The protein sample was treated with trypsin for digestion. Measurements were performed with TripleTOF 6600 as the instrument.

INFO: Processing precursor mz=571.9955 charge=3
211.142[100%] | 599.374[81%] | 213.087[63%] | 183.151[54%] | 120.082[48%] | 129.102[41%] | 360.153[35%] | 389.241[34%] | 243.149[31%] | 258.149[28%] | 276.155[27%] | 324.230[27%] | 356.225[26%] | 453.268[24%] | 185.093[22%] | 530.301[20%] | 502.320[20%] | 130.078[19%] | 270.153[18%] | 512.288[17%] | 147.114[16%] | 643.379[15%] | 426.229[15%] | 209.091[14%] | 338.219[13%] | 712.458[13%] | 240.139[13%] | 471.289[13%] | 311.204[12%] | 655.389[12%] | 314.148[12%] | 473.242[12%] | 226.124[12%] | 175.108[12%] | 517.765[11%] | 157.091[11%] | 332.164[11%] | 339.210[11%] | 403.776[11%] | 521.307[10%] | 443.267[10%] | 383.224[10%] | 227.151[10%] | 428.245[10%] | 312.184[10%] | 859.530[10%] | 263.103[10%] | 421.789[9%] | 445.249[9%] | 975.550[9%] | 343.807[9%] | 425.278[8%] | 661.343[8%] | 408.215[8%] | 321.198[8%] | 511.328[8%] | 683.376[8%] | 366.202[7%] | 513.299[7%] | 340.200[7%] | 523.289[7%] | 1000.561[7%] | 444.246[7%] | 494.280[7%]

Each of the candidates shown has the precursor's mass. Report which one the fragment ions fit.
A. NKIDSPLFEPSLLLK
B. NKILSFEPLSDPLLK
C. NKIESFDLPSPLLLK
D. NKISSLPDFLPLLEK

Option: D; peptide: NKISSLPDFLPLLEK. Tally of matched b and y ions: 3 for A, 3 for B, 3 for C and 12 for D.

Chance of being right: 99%
Interpreted peaks: 120.082 = Imm-F | 129.102 = y1-H2O | 147.114 = y1 | 243.149 = b2 | 258.149 = y2-H2O | 276.155 = y2 | 324.230 = internal LPL | 338.219 = b3-H2O | 356.225 = b3 | 360.153 = internal PDF | 389.241 = y3 | 426.229 = b4-NH3 | 443.267 = b4 | 453.268 = internal PLLE | 473.242 = internal LPDF | 502.320 = y4 | 512.288 = b5-H2O | 530.301 = b5 | 599.374 = y5 | 643.379 = b6 | 683.376 = internal PDFLPL | 712.458 = y6 | 859.530 = y7